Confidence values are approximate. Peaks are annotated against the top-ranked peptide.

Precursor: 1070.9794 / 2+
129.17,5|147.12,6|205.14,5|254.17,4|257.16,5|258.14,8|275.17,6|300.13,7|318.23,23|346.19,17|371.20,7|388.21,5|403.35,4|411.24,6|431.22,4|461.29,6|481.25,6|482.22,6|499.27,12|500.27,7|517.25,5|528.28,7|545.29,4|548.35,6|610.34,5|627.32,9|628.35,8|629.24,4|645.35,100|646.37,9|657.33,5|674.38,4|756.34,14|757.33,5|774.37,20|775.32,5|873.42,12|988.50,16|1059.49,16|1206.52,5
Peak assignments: 147.12 = y1 +K | 275.17 = y2 +Q | 346.19 = y3 +A | 461.29 = y4 +D | 548.35 = y5 +S | 645.35 = y6 +P | 774.37 = y7 +E | 873.42 = y8 +V | 988.50 = y9 +D | 1059.49 = y10 +A | 1206.52 = y11 +F | 318.23 = b3 +IGM(ox) | 431.22 = b4 +L | 545.29 = b5 +N | 674.38 = b6 +E | 129.17 = y1-H2O | 257.16 = y2-H2O | 258.14 = y2-NH3 | 627.32 = y6-H2O | 756.34 = y7-H2O | 300.13 = b3-H2O | 528.28 = b5-NH3 | 657.33 = b6-NH3 | 403.35 = a4 | 517.25 = a5 | 775.32 = y7+i
Plausible peptides:
1) IGM(ox)LNEM(ox)NFADVEPSDAQK (confidence 99%)
Calculated monoisotopic mass: 2139.9453 Da
Mass error: -0.5 ppm
Explained intensity: 78%
Cleavages seen: 15 of 18
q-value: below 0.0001
Protein: Uncharacterized protein (SPN3US_0109, G5DEK2)
Organism: Salmonella phage
Measured neutral mass: 2139.944 Da
Residues whose order the peaks leave open: I1-M3, M7-N8

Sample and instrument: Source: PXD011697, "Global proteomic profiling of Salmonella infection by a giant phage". Species: Salmonella phage SPN3US. Sample details: material: cells; medium: M9CA medium with glucose. The digesting enzyme was trypsin. Spectra from Orbitrap Fusion Lumos. Fragments were measured at unit resolution, so match them within 0.5 m/z.